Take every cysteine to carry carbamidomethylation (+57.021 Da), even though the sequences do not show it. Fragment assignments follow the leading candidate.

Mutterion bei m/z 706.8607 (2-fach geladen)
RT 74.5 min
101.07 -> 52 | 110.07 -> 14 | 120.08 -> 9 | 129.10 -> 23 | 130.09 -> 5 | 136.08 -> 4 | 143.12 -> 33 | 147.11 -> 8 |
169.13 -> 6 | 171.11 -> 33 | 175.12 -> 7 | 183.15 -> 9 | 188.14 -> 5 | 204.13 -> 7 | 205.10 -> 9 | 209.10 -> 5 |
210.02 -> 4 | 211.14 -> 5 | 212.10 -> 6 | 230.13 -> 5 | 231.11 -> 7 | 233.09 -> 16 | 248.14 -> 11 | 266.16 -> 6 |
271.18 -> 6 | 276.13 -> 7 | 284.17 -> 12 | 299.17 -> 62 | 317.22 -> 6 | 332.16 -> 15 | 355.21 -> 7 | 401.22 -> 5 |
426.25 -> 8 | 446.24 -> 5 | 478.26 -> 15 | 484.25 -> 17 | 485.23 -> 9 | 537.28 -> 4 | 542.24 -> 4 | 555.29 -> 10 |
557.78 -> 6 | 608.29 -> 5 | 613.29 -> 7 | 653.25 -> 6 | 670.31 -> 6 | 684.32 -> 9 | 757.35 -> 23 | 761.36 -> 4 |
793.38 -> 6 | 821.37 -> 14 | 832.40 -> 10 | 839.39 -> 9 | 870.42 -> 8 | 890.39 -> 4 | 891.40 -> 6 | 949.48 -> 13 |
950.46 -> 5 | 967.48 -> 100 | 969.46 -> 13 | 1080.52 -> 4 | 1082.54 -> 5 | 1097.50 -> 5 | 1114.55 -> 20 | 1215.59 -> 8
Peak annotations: y(1) at 147.11, y(2) at 284.17, y(3) at 355.21, y(4) at 426.25, y(5) at 555.29, y(6) at 670.31, y(7) at 757.35, y(8) at 870.42, y(9) at 967.48, y(9) 2+ at 484.25, y(10) at 1114.55, y(10) 2+ at 557.78, b(2) at 171.11, b(3) at 299.17, b(4) at 446.24, y(1)-H2O at 129.10, y(1)-NH3 at 130.09, y(2)-H2O at 266.16, y(5)-H2O at 537.28, y(9)-H2O at 949.48, y(9)-NH3 at 950.46, a(2) at 143.12, a(3) at 271.18, PI-CO internal at 183.15, AH internal at 209.10, PI internal at 211.14, QF-CO internal at 248.14, QF internal at 276.13, PISDE internal at 542.24, PISDEA internal at 613.29, Imm-Q at 101.07, Imm-H at 110.07, Imm-F at 120.08
ID: GLQFPISDEAAHK, probability 99%
Modifications: none | Cleavages seen: 11 of 12 | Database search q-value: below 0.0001 | From protein: ADF-H domain-containing protein (DPMN_129831, A0A9D4K0W8) | Order not fixed by the main ion series: G1-L2
Likely interfering peptide: TMVIHADVDDLGK [z=2] - y(2) at 204.13, b(2) at 233.09, y(3) at 317.22, b(3) at 332.16, y(7) at 761.36, y(9) at 969.46, y(10) at 1082.54, b(10) at 1097.50

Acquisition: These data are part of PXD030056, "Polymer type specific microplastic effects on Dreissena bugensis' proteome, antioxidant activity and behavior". Biological source: Dreissena rostriformis bugensis. Experimental condition: material: digestive gland. Peptides were produced with trypsin as the protease. What were the spectra measured on? Q Exactive HF-X.